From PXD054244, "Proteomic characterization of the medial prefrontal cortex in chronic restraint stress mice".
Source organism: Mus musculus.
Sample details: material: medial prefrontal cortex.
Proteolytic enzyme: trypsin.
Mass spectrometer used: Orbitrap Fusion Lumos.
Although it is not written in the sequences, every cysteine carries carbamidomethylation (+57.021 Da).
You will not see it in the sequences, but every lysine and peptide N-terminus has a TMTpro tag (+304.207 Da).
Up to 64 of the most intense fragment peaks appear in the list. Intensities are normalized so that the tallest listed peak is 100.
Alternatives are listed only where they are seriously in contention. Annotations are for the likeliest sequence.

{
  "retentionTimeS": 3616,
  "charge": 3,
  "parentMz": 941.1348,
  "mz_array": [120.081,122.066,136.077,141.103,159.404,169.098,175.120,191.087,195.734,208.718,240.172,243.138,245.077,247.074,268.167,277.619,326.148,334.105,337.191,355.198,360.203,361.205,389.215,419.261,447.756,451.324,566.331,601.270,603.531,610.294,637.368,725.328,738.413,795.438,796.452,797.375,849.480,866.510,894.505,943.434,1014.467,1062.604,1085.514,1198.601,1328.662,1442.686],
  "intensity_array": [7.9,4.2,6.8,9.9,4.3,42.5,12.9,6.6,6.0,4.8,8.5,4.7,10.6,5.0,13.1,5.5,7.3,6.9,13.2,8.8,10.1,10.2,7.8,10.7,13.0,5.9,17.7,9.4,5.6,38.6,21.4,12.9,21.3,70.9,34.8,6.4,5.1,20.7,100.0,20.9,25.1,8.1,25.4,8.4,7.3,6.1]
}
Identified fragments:
ion	m/z
y1	175.120
y3	360.203
y5	610.294
y6	725.328
y8	943.434
y9	1014.467
y10	1085.514
y11	1198.601
y13	1442.686
b1	419.261
b2	566.331
b3	637.368
b4	738.413
b5	795.438
b6	894.505
b8	1062.604
a6	866.510
int PA-CO	141.103
int PA	169.098
int EL	243.138
int DE	245.077
int VPA	268.167
int TGVP	355.198
int PAVSMD	601.270
imm(F)	120.081
imm(Y)	136.077
Leading candidate: NFATGVPAVSMDELAAFADSYGQR
P(correct): 0.99
Modifications: only the fixed ones
Calculated mass: 2820.3713 Da
Error: +4.0 ppm
Intensity explained: 76%
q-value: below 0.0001
Protein: Immunoglobulin-like domain-containing receptor 2 (Ildr2, B5TVM2)
Protein positions: 431-454
Taxon: Mus musculus
Residues whose order the peaks leave open: P7-A8, V9-M11, D12-E13, F17-A18, S20-Y21, G22-Q23